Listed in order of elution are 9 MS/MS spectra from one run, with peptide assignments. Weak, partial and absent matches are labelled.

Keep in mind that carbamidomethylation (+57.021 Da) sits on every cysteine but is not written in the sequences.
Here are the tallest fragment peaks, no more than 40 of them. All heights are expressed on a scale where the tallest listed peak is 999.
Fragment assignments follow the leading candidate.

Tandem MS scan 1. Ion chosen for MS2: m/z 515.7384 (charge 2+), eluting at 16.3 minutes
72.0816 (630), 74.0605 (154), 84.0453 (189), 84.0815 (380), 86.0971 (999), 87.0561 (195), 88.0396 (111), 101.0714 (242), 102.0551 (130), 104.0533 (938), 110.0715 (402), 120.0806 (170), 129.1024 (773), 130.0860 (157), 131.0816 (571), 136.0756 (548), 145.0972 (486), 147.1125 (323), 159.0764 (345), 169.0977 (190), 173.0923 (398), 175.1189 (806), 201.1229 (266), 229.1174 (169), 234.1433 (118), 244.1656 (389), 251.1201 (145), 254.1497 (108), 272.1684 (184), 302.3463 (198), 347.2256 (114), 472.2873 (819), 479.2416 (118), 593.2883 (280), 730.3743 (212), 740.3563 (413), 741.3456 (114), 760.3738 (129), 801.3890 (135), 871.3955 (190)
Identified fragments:
74.0605	immonium T
84.0815	immonium K-NH3
87.0561	immonium N
104.0533	immonium M
120.0806	immonium F
129.1024	y(1)-H2O
130.0860	y(1)-NH3
131.0816	a(2)
147.1125	y(1)
159.0764	b(2)
234.1433	y(2)
479.2416	y(5)
593.2883	y(6)
740.3563	y(7)
871.3955	y(8)
Top hit: SAMFNSGTSK via the M+1 peak (0.90)
Calculated mass: 1028.4597 Da

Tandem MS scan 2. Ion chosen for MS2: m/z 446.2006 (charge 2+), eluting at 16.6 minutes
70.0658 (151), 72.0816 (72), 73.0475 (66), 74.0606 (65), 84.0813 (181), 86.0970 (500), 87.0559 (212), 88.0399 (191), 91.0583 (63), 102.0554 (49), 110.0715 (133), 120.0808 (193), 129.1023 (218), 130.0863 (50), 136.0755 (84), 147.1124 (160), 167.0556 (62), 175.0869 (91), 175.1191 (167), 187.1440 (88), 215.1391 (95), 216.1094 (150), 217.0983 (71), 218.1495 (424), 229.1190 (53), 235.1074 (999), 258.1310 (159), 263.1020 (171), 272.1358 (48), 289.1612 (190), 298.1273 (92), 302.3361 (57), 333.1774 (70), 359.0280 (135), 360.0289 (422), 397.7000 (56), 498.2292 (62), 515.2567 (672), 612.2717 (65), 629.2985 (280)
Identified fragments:
70.0658	immonium P
87.0559	immonium N
88.0399	a(1)
102.0554	immonium E
120.0808	immonium F
175.1191	y(1)
235.1074	a(2)
258.1310	y(4)++
263.1020	b(2)
272.1358	y(2)-NH3
289.1612	y(2)
498.2292	y(4)-NH3
515.2567	y(4)
612.2717	y(5)-NH3
629.2985	y(5)
Top hit: DFNPENR (0.99)
Calculated mass: 890.3882 Da

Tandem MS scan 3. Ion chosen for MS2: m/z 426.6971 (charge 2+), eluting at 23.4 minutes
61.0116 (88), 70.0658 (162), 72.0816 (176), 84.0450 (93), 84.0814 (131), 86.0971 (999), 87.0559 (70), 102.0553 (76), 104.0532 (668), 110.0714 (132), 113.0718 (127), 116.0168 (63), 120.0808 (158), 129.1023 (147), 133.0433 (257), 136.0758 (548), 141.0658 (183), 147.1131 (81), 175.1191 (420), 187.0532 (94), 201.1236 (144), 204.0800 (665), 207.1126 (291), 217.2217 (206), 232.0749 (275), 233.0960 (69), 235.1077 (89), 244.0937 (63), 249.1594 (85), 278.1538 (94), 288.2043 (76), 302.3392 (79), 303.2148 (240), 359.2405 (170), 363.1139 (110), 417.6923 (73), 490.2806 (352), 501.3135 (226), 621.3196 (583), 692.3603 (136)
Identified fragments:
86.0971	immonium L/I
104.0532	immonium M
133.0433	a(1)
175.1191	y(1)
204.0800	a(2)
232.0749	b(2)
288.2043	y(2)
359.2405	y(3)
363.1139	b(3)
417.6923	precursor-H2O++
490.2806	y(4)
621.3196	y(5)
692.3603	y(6)
Top hit: CAMMAIR (0.99)
Calculated mass: 851.3816 Da

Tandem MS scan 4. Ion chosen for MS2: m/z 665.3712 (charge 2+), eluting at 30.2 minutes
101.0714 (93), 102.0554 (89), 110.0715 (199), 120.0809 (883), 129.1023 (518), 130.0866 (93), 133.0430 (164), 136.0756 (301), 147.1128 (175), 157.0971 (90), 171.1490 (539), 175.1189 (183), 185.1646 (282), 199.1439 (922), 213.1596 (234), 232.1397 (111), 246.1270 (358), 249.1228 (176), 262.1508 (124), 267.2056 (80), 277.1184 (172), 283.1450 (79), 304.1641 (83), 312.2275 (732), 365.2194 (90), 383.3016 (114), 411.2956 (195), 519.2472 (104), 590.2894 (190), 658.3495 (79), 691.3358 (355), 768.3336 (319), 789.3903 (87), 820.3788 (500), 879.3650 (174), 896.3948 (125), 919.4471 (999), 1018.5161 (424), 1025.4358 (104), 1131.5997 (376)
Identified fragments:
101.0714	immonium Q
102.0554	immonium E
171.1490	a(2)
175.1189	y(1)
185.1646	int. VL-CO
199.1439	b(2)
213.1596	int. VL
262.1508	y(2)
312.2275	b(3)
383.3016	a(4)
411.2956	b(4)
519.2472	y(4)
590.2894	y(5)
691.3358	y(6)
820.3788	y(7)
919.4471	y(8)
1018.5161	y(9)
1131.5997	y(10)
Top hit: VVLVVETAQESR (0.99)
Calculated mass: 1328.7300 Da

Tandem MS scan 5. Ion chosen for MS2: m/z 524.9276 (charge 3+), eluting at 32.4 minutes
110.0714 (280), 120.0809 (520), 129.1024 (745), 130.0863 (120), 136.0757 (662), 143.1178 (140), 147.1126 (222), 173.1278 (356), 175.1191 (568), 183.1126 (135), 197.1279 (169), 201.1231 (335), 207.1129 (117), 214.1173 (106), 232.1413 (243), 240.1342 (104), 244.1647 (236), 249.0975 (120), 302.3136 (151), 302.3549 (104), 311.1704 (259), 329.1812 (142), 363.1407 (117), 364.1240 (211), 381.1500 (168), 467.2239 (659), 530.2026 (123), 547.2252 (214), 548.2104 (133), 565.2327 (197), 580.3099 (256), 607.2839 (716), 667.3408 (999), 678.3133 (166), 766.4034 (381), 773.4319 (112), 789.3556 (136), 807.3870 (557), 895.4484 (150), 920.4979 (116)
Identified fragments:
110.0714	immonium H
136.0757	immonium Y
173.1278	int. SI-CO
175.1191	y(1)
183.1126	int. SI-H2O
201.1231	int. SI
249.0975	b(2)-NH3
363.1407	b(3)-H2O
364.1240	b(3)-NH3
381.1500	b(3)
467.2239	y(3)
547.2252	b(5)-H2O
548.2104	b(5)-NH3
565.2327	b(5)
580.3099	y(4)
667.3408	y(5)
678.3133	b(6)
766.4034	y(6)
789.3556	b(7)-H2O
895.4484	y(7)
Top hit: QHDPSIEVSIYER (0.99)
Calculated mass: 1571.7580 Da

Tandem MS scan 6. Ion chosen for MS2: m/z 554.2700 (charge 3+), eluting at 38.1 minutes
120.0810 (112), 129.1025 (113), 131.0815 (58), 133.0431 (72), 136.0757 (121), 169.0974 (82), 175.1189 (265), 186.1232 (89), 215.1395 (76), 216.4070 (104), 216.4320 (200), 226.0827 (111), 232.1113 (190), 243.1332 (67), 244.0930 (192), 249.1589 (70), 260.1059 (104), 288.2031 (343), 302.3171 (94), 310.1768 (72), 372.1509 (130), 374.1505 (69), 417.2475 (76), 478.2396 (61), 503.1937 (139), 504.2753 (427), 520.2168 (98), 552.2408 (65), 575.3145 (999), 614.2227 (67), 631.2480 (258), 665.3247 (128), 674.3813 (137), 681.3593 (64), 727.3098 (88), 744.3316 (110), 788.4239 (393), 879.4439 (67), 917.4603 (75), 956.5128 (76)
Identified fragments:
133.0431	a(1)
175.1189	y(1)
215.1395	int. LE-CO
226.0827	int. NE-H2O
232.1113	a(2)
243.1332	int. LE
244.0930	int. NE
260.1059	b(2)
288.2031	y(2)
372.1509	int. NEQ
374.1505	b(3)
417.2475	y(3)
503.1937	b(4)
504.2753	y(4)
575.3145	y(5)
614.2227	b(5)-NH3
631.2480	b(5)
674.3813	y(6)
727.3098	b(6)-NH3
744.3316	b(6)
788.4239	y(7)
917.4603	y(8)
Top hit: CVNEQLENVASEIR (0.99)
Calculated mass: 1659.7886 Da

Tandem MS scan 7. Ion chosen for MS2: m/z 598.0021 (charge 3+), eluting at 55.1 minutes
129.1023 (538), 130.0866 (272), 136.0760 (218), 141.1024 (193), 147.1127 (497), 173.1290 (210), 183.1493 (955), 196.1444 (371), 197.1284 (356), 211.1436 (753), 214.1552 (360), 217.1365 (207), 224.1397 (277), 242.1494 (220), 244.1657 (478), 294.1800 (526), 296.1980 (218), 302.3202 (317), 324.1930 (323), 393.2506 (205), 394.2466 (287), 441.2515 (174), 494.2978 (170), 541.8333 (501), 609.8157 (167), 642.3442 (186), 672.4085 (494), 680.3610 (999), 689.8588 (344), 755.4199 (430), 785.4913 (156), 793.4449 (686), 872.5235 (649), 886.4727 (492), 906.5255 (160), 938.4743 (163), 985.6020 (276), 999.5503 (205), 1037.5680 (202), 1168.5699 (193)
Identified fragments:
129.1023	y(1)-H2O
130.0866	y(1)-NH3
147.1127	y(1)
294.1800	y(2)
494.2978	y(4)
642.3442	b(6)
680.3610	y(6)
755.4199	b(7)
793.4449	y(7)
886.4727	b(8)
906.5255	y(8)
999.5503	b(9)
1037.5680	y(9)
Top hit: TKVSEPIMILGESLFK (0.99)
Calculated mass: 1790.9852 Da

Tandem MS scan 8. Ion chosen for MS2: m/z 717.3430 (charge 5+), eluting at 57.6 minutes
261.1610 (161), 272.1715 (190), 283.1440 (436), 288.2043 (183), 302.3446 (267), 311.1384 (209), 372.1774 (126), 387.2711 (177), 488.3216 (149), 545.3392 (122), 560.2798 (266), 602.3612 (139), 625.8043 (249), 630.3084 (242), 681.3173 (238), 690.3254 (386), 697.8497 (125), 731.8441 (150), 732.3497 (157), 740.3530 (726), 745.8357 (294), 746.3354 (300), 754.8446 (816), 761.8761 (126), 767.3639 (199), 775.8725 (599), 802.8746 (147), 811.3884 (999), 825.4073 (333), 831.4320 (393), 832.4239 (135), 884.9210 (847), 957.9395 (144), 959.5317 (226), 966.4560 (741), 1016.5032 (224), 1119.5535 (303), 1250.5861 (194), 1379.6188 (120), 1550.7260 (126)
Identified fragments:
261.1610	int. FI
283.1440	int. YF-CO
288.2043	y(2)
311.1384	int. YF
372.1774	int. LEE
387.2711	y(3)
488.3216	y(4)
560.2798	y(9)++
602.3612	y(5)
625.8043	y(10)++
681.3173	y(11)-H2O++
690.3254	y(11)++
745.8357	y(12)-H2O++
746.3354	y(12)-NH3++
754.8446	y(12)++
802.8746	y(13)-NH3++
811.3884	y(13)++
831.4320	y(7)
884.9210	y(14)++
957.9395	y(15)-NH3++
959.5317	y(8)
966.4560	y(15)++
1119.5535	y(9)
1250.5861	y(10)
1379.6188	y(11)
Top hit: W[Oxidation]GGSFIRPEATGYGGVYFLEEMCKDNNTVIR (0.80) / WGGSFIRP[Oxidation]EATGYGGVYFLEEMCKDNNTVIR (0.10)
Too few site-determining ions to place the modification firmly.

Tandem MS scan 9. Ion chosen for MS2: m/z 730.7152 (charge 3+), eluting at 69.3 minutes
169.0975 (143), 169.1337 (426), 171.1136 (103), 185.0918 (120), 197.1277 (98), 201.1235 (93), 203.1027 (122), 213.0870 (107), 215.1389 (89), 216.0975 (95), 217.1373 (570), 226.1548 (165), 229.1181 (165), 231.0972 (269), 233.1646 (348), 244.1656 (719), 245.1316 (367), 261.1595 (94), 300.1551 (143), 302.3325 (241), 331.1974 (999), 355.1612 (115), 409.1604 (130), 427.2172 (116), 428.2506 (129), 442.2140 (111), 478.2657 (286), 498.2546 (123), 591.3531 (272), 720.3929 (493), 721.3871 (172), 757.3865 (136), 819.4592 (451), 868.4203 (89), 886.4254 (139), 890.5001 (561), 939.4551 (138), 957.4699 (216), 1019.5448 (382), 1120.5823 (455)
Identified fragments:
171.1136	int. AV
185.0918	int. SP
197.1277	int. LT-H2O
201.1235	int. TV
203.1027	int. TE-CO
213.0870	int. TE-H2O
215.1389	int. LT
216.0975	int. TN
217.1373	a(2)
226.1548	y(2)-H2O
229.1181	int. VE
231.0972	int. TE
233.1646	int. LF-CO
244.1656	y(2)
245.1316	b(2)
261.1595	int. LF
300.1551	int. VEA
331.1974	y(3)
427.2172	int. PTVE
442.2140	b(4)-H2O
478.2657	y(4)
498.2546	int. PTVEA
591.3531	y(5)
720.3929	y(6)
757.3865	b(7)
819.4592	y(7)
868.4203	b(8)-H2O
886.4254	b(8)
890.5001	y(8)
939.4551	b(9)-H2O
957.4699	b(9)
1019.5448	y(9)
1120.5823	y(10)
Top hit: IMTNPTVEALTEAVELFSPK (0.99)
Calculated mass: 2189.1290 Da

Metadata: Sample source (organism): Giardia duodenalis assemblage B. The sample: strain: WBC6; material: trophozoites; genotype: wild type (untransfected); medium: modified TYI-S-33. The sample was digested using trypsin. Fragmentation: HCD; instrument: Q Exactive HF.